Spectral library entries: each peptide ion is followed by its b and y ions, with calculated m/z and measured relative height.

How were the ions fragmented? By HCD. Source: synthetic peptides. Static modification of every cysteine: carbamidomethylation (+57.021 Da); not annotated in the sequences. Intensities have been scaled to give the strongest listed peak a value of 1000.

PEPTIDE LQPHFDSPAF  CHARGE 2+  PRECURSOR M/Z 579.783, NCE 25
1) 166.086 [570] = y1
2) 237.123 [40] = y2
3) 242.150 [360] = b2
4) 334.176 [230] = y3
5) 413.198 [50] = b7++
6) 421.208 [50] = y4
7) 461.725 [1000] = b8++
8) 476.262 [30] = b4
9) 497.243 [250] = b9++
10) 523.241 [40] = y9++
11) 623.330 [30] = b5
12) 683.304 [10] = y6
13) 738.357 [70] = b6
14) 825.389 [370] = b7
15) 917.415 [690] = y8
16) 922.442 [10] = b8
17) 993.479 [630] = b9

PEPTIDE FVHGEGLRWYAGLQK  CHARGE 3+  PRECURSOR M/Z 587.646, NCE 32
1) 147.113 [295] = y1
2) 247.144 [82] = b2
3) 275.171 [49] = y2
4) 384.203 [279] = b3
5) 388.255 [16] = y3
6) 445.277 [66] = y4
7) 448.741 [16] = b8++
8) 516.314 [66] = y5
9) 541.780 [16] = b9++
10) 596.335 [98] = y10++
11) 623.312 [66] = b10++
12) 658.830 [66] = b11++
13) 660.857 [66] = y11++
14) 687.341 [410] = b12++
15) 689.367 [836] = y12++
16) 743.883 [82] = b13++
17) 757.897 [1000] = y13++
18) 807.431 [66] = y14++
19) 807.912 [82] = b14++
20) 865.457 [49] = y7
21) 1373.675 [33] = b12

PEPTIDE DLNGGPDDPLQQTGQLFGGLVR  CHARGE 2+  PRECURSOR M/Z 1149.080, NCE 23
1) 175.119 [490] = y1
2) 229.118 [20] = b2
3) 274.187 [260] = y2
4) 343.161 [50] = b3
5) 387.271 [90] = y3
6) 400.183 [60] = b4
7) 444.293 [220] = y4
8) 457.204 [140] = b5
9) 501.314 [1000] = y5
10) 554.257 [10] = b6
11) 648.383 [680] = y6
12) 669.284 [180] = b7
13) 757.428 [130] = y14++
14) 761.467 [390] = y7
15) 784.311 [660] = b8
16) 814.941 [30] = y15++
17) 881.364 [20] = b9
18) 889.525 [100] = y8
19) 920.981 [770] = y17++
20) 946.547 [490] = y9
21) 949.492 [410] = y18++
22) 978.003 [680] = y19++
23) 994.448 [230] = b10
24) 1035.024 [440] = y20++
25) 1047.595 [470] = y10
26) 1091.566 [40] = y21++
27) 1122.506 [240] = b11
28) 1175.653 [460] = y11
29) 1250.565 [120] = b12
30) 1303.712 [200] = y12
31) 1351.612 [60] = b13
32) 1513.849 [30] = y14

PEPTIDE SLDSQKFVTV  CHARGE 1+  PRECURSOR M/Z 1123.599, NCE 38
1) 201.123 [1000] = b2
2) 316.150 [990] = b3
3) 403.182 [430] = b4
4) 531.241 [210] = b5
5) 806.404 [500] = b7

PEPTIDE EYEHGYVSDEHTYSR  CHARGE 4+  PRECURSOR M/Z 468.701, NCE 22
1) 332.146 [40] = y8+++
2) 365.168 [40] = y9+++
3) 396.685 [80] = y6++
4) 425.214 [20] = y3
5) 454.199 [90] = y7++
6) 484.216 [80] = y12+++
7) 497.715 [1000] = y8++
8) 526.262 [40] = y4
9) 527.231 [100] = y13+++
10) 547.249 [200] = y9++
11) 581.585 [30] = y14+++
12) 657.291 [20] = y11++
13) 663.321 [10] = y5

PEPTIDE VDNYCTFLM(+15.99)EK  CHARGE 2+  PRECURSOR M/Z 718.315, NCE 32
1) 147.113 [350] = y1
2) 215.103 [690] = b2
3) 276.155 [300] = y2
4) 329.146 [870] = b3
5) 423.191 [830] = y3
6) 472.714 [50] = y7++
7) 492.209 [300] = b4
8) 536.275 [590] = y4
9) 683.343 [580] = y5
10) 784.391 [850] = y6
11) 944.422 [1000] = y7
12) 1107.485 [400] = y8
13) 1221.528 [140] = y9
14) 1336.555 [130] = y10

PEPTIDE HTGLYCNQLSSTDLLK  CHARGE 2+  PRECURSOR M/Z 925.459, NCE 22
1) 147.113 [312] = y1
2) 239.114 [1000] = b2
3) 260.197 [250] = y2
4) 373.281 [375] = y3
5) 409.219 [375] = b4
6) 488.308 [62] = y4
7) 572.283 [250] = b5
8) 589.356 [62] = y5
9) 676.388 [125] = y6
10) 732.313 [125] = b6
11) 739.322 [312] = b13++
12) 763.420 [250] = y7
13) 795.865 [375] = b14++
14) 846.356 [62] = b7
15) 852.406 [312] = b15++
16) 856.930 [688] = y15++
17) 876.504 [125] = y8
18) 1004.562 [62] = y9
19) 1087.499 [250] = b9
20) 1118.605 [125] = y10
21) 1174.531 [125] = b10
22) 1278.636 [250] = y11
23) 1441.699 [250] = y12
24) 1477.638 [250] = b13
25) 1590.722 [188] = b14
26) 1611.805 [625] = y14
27) 1703.806 [188] = b15